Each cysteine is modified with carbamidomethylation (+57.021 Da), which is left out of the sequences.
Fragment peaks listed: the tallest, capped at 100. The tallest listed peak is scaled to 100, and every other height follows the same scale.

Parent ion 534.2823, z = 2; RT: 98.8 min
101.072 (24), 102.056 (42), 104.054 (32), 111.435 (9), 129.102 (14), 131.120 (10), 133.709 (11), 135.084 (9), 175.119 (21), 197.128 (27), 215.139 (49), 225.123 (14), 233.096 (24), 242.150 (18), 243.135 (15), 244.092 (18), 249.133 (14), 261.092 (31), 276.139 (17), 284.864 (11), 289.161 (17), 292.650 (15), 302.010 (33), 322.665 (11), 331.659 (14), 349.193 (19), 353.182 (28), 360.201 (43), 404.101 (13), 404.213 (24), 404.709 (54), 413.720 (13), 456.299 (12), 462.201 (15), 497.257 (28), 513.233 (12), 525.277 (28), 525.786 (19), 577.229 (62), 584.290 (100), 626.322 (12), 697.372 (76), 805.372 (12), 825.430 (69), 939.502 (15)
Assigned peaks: 175.119 [y1]; 289.161 [y2]; 360.201 [y3]; 497.257 [y4]; 249.133 [y4^2]; 584.290 [y5]; 292.650 [y5^2]; 697.372 [y6]; 349.193 [y6^2]; 825.430 [y7]; 243.135 [b2]; 404.213 [y7-H2O^2]; 404.709 [y7-NH3^2]; 225.123 [b2-H2O]; 353.182 [b3-H2O]; 102.056 [a1]; 215.139 [a2]; 525.277 [parent-H2O^2]; 242.150 [internal IQ]; 101.072 [imm Q]
Best match: EIQLSHANR - 99%
Formula: C44H74N16O15
Intensity explained: 60%
Cleavages seen: 7 of 8
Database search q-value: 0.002
Measured neutral mass: 1066.550 Da

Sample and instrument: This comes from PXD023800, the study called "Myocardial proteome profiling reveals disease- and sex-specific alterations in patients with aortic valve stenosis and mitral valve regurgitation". Sample organism: Homo sapiens. Left ventricular myocardial biopsies from patients with aortic valve stenosis, mitral valve regurgitation and healthy donor hearts were profiled by label-free proteomics to find disease- and sex-specific protein changes. Individual samples were measured on an Orbitrap Fusion, and a pooled reference peptide mix from all groups was measured on a Q Exactive HF-X. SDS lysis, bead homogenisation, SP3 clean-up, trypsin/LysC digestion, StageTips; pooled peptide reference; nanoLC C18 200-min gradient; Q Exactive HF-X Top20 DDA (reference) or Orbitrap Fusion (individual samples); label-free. Sample details: run type: pooled QC; method: Q Exactive HF-X, label-free data-dependent acquisition, unfractionated. The digesting enzyme was trypsin. Tandem mass spectra were obtained by HCD.